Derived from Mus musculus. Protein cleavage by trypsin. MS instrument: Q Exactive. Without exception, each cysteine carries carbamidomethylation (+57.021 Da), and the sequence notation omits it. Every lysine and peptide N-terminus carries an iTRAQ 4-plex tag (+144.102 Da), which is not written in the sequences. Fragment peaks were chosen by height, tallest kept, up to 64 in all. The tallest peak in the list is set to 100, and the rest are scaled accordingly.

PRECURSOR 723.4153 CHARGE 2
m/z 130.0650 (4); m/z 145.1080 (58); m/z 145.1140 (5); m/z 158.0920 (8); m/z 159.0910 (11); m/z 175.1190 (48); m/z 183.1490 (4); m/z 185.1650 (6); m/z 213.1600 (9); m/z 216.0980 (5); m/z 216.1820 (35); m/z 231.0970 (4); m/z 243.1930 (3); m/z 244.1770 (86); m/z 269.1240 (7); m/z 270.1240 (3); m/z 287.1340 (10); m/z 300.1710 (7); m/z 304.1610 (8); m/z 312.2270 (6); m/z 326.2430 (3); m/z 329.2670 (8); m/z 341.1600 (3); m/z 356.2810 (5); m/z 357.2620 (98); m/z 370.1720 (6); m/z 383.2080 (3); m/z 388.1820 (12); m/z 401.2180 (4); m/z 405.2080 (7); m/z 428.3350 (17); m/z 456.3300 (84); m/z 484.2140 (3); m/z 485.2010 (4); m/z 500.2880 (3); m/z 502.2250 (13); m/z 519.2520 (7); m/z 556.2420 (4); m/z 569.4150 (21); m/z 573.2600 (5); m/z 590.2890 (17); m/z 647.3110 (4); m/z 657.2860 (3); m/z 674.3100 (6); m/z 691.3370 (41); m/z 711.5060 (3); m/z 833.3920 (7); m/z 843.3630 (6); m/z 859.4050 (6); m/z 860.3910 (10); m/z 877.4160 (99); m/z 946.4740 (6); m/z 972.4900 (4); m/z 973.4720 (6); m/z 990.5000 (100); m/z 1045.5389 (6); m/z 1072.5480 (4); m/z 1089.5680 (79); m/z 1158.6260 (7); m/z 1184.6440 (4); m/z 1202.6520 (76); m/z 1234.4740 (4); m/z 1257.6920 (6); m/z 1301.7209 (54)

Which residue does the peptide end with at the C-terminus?
Arginine (R).

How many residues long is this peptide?
It contains 11 residues.

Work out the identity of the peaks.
[(175.12, "y1 +R"), (304.16, "y2 +E"), (405.21, "y3 +T"), (519.25, "y4 +N"), (590.29, "y5 +A"), (691.34, "y6 +T"), (877.42, "y7 +W"), (990.50, "y8 +L"), (1089.57, "y9 +V"), (1202.65, "y10 +I"), (244.18, "b1 +V"), (357.26, "b2 +I"), (456.33, "b3 +V"), (569.42, "b4 +L"), (158.09, "y1-NH3"), (287.13, "y2-NH3"), (388.18, "y3-NH3"), (502.23, "y4-NH3"), (573.26, "y5-NH3"), (674.31, "y6-NH3"), (859.41, "y7-H2O"), (860.39, "y7-NH3"), (972.49, "y8-H2O"), (973.47, "y8-NH3"), (1072.55, "y9-NH3"), (1184.64, "y10-H2O"), (216.18, "a1"), (329.27, "a2"), (428.34, "a3"), (185.17, "int IV-CO"), (213.16, "int IV"), (216.10, "int NT"), (231.10, "int TE"), (300.17, "int LW"), (326.24, "int IVL"), (383.21, "int LWT-H2O"), (401.22, "int LWT"), (500.29, "int VLWT"), (159.09, "imm. W"), (145.11, "cleaved tag")]

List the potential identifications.
VIVLWTANTER (prob. 0.99)

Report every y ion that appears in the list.
y1, y2, y3, y4, y5, y6, y7, y8, y9 and y10.

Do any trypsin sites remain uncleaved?
Missed cleavages: none.

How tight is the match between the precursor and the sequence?
The calculated value is m/z 723.4153, and the resulting error is 0.0 ppm.

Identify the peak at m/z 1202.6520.
Ion: y10. m/z: 1202.6520. Corresponds to the last 10 residues (IVLWTANTER), charge 1+.